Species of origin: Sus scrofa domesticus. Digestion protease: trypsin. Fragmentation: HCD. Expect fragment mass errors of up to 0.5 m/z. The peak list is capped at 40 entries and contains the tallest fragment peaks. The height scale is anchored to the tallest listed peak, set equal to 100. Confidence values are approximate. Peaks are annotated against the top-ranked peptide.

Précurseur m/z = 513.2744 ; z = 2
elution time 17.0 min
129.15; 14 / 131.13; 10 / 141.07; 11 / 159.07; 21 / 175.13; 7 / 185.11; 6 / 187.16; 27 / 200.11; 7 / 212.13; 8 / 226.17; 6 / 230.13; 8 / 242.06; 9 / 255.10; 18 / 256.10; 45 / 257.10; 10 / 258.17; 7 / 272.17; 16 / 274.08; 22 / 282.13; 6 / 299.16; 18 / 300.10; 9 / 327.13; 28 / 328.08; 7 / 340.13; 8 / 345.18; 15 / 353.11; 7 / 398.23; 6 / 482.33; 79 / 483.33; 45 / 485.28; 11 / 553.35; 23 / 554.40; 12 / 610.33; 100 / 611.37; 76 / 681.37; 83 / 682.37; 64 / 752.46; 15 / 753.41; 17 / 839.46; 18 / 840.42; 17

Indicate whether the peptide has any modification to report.
No, there is none to report.

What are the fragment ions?
y1 (175.13); y2 (272.17); y4 (482.33); y5 (553.35); y6 (610.33); y7 (681.37); y8 (752.46); y9 (839.46); b2 (187.16); b3 (274.08); b4 (345.18); y2-17 (255.10); b3-18 (256.10); b4-18 (327.13); b5-18 (398.23); a2 (159.07)

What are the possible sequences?
1. ADSAAGAPLPR	99%